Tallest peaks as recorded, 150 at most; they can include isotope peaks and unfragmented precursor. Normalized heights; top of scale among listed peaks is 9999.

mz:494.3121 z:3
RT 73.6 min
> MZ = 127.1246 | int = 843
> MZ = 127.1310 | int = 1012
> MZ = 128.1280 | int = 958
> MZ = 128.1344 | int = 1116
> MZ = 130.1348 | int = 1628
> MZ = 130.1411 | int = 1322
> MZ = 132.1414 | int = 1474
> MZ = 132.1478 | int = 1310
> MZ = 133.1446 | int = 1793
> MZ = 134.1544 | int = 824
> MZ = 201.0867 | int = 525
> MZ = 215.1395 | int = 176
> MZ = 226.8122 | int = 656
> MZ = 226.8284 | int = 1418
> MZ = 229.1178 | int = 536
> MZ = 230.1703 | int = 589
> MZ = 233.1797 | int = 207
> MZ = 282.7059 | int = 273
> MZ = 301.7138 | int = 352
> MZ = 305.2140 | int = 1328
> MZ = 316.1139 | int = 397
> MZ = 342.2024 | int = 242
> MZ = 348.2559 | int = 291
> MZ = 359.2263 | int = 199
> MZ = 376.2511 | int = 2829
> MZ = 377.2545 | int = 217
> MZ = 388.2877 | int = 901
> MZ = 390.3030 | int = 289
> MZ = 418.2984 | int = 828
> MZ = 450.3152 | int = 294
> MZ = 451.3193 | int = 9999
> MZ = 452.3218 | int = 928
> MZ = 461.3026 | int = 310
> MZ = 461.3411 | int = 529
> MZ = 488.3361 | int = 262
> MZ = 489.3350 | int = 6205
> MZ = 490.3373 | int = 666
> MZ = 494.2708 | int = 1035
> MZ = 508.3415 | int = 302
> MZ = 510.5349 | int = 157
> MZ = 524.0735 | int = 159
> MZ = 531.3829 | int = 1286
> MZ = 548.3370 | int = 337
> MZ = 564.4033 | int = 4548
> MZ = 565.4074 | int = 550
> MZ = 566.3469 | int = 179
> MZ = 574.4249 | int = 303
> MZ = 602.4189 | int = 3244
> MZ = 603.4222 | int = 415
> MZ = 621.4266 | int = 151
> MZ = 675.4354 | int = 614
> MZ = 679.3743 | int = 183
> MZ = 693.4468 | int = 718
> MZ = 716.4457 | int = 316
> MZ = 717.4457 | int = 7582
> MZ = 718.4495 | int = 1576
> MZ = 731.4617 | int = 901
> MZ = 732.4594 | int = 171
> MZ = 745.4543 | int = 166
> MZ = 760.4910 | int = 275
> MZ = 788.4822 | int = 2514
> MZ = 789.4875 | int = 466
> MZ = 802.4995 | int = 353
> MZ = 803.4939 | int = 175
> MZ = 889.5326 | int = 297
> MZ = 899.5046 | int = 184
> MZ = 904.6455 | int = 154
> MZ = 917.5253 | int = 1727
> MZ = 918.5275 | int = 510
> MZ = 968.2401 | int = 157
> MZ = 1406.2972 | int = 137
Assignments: [(451.3193, "y1 +K[TMTpro]"), (564.4033, "y2 +L"), (282.7059, "y2(2+)"), (693.4468, "y3 +E"), (376.2511, "b1 +[TMTpro]-A"), (489.3350, "b2 +L"), (602.4189, "b3 +L"), (717.4457, "b4 +D"), (788.4822, "b5 +A"), (917.5253, "b6 +E"), (675.4354, "y3-H2O"), (348.2559, "a1"), (461.3411, "a2"), (574.4249, "a3"), (760.4910, "a5"), (889.5326, "a6"), (201.0867, "int. AE"), (229.1178, "int. LD"), (316.1139, "int. DAE"), (342.2024, "int. LLD"), (305.2140, "intact tag"), (127.1246, "tag reporter"), (127.1310, "tag reporter"), (128.1280, "tag reporter"), (128.1344, "tag reporter"), (130.1348, "tag reporter"), (130.1411, "tag reporter"), (132.1414, "tag reporter"), (132.1478, "tag reporter"), (133.1446, "tag reporter"), (134.1544, "tag reporter"), (377.2545, "b1+i"), (452.3218, "y1+i"), (490.3373, "b2+i"), (565.4074, "y2+i"), (603.4222, "b3+i"), (718.4495, "b4+i"), (789.4875, "b5+i"), (918.5275, "b6+i")]
Best match: [TMTpro]-ALLDAELK[TMTpro] (secure, 99%)
Formula: C55[13C]14H119N11[15N]4O19 | Protein match: Transcription elongation factor GreA (greA, Q6ML22) | Order not fixed by the main ion series: none

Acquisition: The sample was obtained from Bdellovibrio bacteriovorus HD100. The sample: strain: HD100 and K-12 MG1655; material: cell pellet; genotype: wild type; medium: Ca/HEPES buffer. The protease used was trypsin. Which instrument? Orbitrap Fusion Lumos.